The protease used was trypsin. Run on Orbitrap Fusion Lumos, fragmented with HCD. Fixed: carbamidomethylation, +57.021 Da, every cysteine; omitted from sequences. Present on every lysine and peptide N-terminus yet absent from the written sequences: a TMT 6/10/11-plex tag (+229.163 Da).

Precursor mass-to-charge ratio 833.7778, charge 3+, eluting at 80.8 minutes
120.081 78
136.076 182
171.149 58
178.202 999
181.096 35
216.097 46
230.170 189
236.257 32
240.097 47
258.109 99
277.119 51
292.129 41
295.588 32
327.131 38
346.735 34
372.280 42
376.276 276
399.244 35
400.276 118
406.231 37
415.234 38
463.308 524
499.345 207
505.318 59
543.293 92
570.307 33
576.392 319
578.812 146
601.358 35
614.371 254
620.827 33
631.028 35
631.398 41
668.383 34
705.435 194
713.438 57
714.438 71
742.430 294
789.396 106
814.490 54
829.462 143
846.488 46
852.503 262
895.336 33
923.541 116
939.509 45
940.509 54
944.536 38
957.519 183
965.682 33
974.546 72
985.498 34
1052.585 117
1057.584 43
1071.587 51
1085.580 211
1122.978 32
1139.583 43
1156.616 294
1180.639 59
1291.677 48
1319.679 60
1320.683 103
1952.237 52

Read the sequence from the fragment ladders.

Precursor at m/z 833.7778 and 3+, hence neutral mass 2498.312 Da.

y fragments, read from the C-terminus, starting with one water and one proton (19.018):
y1 376.276: +357.258 = K(+229.16)
y2 463.308: +87.032 = S
y3 576.392: +113.084 = L/I
y4 705.435: +129.043 = E
y5 852.503: +147.068 = F
y6 923.541: +71.038 = A
y7 1052.585: +129.044 = E
y8 1180.639: +128.054 = Q
MH+ exceeds the last y ion by 1318.68, corresponding to an open gap

We read the b series from the N-terminus, starting from a proton (1.007):
b2 400.276: +399.269 = a gap that could be A + V, or G + L/I, after taking off the terminal +229.16
b3 499.345: +99.069 = V
b4 614.371: +115.026 = D
b5 742.430: +128.059 = Q
b6 829.462: +87.032 = S
b7 957.519: +128.057 = Q
b8 1085.580: +128.061 = Q
b9 1156.616: +71.036 = A
b10 1319.679: +163.063 = Y

That gives <399.269>VDQSQQAYQEAFELSK; these steps do not settle the rest. L is written for L/I.

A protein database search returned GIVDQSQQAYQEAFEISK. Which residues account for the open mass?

399.269: [TMT6plex]-GI, 399.268 by calculation
Calculated mass 2498.306 Da; observed 2498.312 Da.

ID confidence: 0.99
Peak annotations: imm(F) at 120.081, imm(Y) at 136.076, internal QS at 216.097, tag ion at 230.170, internal QE-H2O at 240.097, internal QE at 258.109, internal FE at 277.119, internal YQ at 292.129, a2 at 372.280, y1 at 376.276, b2 at 400.276, y2 at 463.308, b3 at 499.345, y3 at 576.392, b4 at 614.371, y4 at 705.435, a5 at 714.438, b5 at 742.430, b6 at 829.462, y5 at 852.503, y6 at 923.541, b7-H2O at 939.509, b7 at 957.519, y7 at 1052.585, a8 at 1057.584, b8 at 1085.580, b9-NH3 at 1139.583, b9 at 1156.616, y8 at 1180.639, a10 at 1291.677, b10 at 1319.679